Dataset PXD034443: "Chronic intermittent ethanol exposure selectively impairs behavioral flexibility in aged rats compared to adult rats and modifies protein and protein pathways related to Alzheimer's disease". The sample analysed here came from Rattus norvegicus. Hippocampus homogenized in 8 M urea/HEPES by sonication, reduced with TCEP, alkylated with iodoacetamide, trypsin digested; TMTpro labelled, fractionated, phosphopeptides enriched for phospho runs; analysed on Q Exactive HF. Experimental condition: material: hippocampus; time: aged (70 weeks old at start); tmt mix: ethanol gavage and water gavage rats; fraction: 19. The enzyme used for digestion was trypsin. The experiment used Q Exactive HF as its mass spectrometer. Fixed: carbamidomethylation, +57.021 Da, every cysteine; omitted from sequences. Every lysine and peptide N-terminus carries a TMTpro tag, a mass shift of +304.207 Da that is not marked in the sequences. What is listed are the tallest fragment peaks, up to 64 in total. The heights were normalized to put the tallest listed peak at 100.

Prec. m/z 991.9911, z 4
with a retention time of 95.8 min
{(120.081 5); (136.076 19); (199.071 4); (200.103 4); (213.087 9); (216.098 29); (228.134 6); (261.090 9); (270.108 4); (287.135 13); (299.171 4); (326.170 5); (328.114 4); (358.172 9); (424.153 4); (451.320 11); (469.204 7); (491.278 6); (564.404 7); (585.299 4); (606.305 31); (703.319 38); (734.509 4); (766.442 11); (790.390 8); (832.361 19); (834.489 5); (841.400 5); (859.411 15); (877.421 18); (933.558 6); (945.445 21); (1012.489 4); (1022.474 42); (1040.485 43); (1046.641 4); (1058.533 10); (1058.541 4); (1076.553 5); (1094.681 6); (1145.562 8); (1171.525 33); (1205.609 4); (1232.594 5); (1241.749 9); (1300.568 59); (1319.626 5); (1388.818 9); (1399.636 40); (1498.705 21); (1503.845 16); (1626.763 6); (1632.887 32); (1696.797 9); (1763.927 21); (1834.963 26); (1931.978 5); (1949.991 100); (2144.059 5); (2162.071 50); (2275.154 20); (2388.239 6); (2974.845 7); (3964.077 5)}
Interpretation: KTQQFFDEMADPDLLEESSSLLEPNEMGR
Chance of being right: 99%
Calculated mass: 3963.9367 Da
Intensity explained: 47%
Cleavages seen: 18 of 28
Protein: V-type proton ATPase 116 kDa subunit a 1 (Atp6v0a1, P25286)
Residues: 134-162
Species: Rattus norvegicus
Annotated peaks:
{(120.081 5) [imm F]; (136.076 19) [?]; (199.071 4) [?]; (200.103 4) [?]; (213.087 9) [int DP]; (216.098 29) [?]; (228.134 6) [?]; (261.090 9) [int EM]; (270.108 4) [?]; (287.135 13) [?]; (299.171 4) [?]; (326.170 5) [int PDL]; (328.114 4) [int DPD]; (358.172 9) [int TQQ]; (424.153 4) [?]; (451.320 11) [?]; (469.204 7) [?]; (491.278 6) [?]; (564.404 7) [?]; (585.299 4) [?]; (606.305 31) [?]; (703.319 38) [y6]; (734.509 4) [?]; (766.442 11) [?]; (790.390 8) [?]; (832.361 19) [y7]; (834.489 5) [?]; (841.400 5) [?]; (859.411 15) [?]; (877.421 18) [?]; (933.558 6) [?]; (945.445 21) [y8]; (1012.489 4) [?]; (1022.474 42) [?]; (1040.485 43) [?]; (1046.641 4) [?]; (1058.533 10) [y9]; (1058.541 4) [?]; (1076.553 5) [?]; (1094.681 6) [b4]; (1145.562 8) [y10]; (1171.525 33) [?]; (1205.609 4) [?]; (1232.594 5) [y11]; (1241.749 9) [b5]; (1300.568 59) [?]; (1319.626 5) [y12]; (1388.818 9) [b6]; (1399.636 40) [?]; (1498.705 21) [?]; (1503.845 16) [b7]; (1626.763 6) [?]; (1632.887 32) [b8]; (1696.797 9) [?]; (1763.927 21) [b9]; (1834.963 26) [b10]; (1931.978 5) [b11-H2O]; (1949.991 100) [b11]; (2144.059 5) [b13-H2O]; (2162.071 50) [b13]; (2275.154 20) [b14]; (2388.239 6) [b15]; (2974.845 7) [?]; (3964.077 5) [?]}